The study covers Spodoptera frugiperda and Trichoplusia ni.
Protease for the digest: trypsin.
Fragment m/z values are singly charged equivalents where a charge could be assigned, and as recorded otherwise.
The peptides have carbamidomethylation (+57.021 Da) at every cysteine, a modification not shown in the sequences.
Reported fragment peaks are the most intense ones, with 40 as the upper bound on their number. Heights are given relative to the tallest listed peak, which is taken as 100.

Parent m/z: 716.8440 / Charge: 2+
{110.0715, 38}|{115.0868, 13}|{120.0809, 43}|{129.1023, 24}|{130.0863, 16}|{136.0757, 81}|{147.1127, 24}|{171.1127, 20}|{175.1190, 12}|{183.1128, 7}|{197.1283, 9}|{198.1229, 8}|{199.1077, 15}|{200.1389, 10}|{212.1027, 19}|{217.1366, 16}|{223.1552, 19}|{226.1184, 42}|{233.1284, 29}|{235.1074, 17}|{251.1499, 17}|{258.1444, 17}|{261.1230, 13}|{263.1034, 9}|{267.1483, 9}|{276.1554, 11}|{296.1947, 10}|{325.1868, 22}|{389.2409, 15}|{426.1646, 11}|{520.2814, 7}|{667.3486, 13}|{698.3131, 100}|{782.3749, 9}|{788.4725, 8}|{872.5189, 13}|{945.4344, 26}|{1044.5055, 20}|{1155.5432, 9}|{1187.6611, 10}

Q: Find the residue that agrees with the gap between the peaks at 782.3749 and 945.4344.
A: The gap is 163.0595, which matches tyrosine (Y), residue mass 163.0633.

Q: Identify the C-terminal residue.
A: The residue is lysine (K).

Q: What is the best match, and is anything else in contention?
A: YPQVYDFMLEK, probability 0.99

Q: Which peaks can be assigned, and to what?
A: immonium F at 120.0809 | y1-H2O at 129.1023 | y1-NH3 at 130.0863 | immonium Y at 136.0757 | y1 at 147.1127 | internal PQ-CO at 198.1229 | internal PQ at 226.1184 | a2 at 233.1284 | internal DF-CO at 235.1074 | y2-H2O at 258.1444 | b2 at 261.1230 | internal DF at 263.1034 | y2 at 276.1554 | internal PQV at 325.1868 | y3 at 389.2409 | internal YDF at 426.1646 | y4 at 520.2814 | y5 at 667.3486 | y6 at 782.3749 | y7 at 945.4344 | y8 at 1044.5055 | y9-NH3 at 1155.5432

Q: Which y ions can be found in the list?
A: y1, y2, y3, y4, y5, y6, y7 and y8.

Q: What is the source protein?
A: tRNA (32-2'-O)-methyltransferase regulator THADA (LOC118267903, A0A9R0DP01, Spodoptera frugiperda), residues 1155 to 1165 (shared; other genes: 1).

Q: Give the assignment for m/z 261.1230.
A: The signal at m/z 261.1230 is annotated b2: the first 2 residues (YP), charge 1+.

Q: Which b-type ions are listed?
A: b2.